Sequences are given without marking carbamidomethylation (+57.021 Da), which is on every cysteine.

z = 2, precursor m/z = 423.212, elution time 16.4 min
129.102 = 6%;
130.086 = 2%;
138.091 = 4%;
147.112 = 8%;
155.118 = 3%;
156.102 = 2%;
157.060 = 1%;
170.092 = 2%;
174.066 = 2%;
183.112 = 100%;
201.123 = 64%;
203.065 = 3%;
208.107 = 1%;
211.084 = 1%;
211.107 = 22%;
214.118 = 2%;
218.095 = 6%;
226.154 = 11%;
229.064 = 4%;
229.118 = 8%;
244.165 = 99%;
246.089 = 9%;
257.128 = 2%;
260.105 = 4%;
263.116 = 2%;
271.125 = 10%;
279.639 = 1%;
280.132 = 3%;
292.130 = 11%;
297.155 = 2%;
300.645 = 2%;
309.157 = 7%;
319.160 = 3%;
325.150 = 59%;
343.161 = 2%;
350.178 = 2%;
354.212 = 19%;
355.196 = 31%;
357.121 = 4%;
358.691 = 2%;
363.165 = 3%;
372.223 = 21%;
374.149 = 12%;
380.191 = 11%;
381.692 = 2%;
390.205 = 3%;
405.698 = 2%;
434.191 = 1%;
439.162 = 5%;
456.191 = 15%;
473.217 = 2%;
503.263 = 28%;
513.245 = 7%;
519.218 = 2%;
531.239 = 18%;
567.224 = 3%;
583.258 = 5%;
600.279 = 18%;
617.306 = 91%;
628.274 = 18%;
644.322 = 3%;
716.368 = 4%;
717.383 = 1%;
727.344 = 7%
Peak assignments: y2 (244.165) | y5 (617.306) | a2 (201.123) | b3-H2O (325.150) | y3-NH3 (355.196) | y4 (503.263) | b2-H2O (211.107) | y3 (372.223) | y3-H2O (354.212) | y5-NH3 (600.279) | b4-H2O (456.191) | internal-NMQ (374.149) | y2-H2O (226.154) | internal-NM (246.089) | y1 (147.112) | b2 (229.118) | y5^2 (309.157) | y1-H2O (129.102) | internal-NM-CO (218.095) | y6 (716.368) | internal-MQ (260.105) | y5-NH3^2 (300.645) | y6^2 (358.691) | b3 (343.161) | y1-NH3 (130.086) | internal-VN (214.118) | internal-VNMQ (473.217) | y6-NH3^2 (350.178)
Peptide call: EVNMQPK, high, 99%
Theoretical neutral mass: 844.4113 Da; Intensity explained: 69%; Backbone bonds with an ion: 6 of 6; Neutral mass: 844.409 Da

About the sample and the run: The sample: run type: standard. Spectra were acquired by HCD fragmentation. Source: synthetic peptides.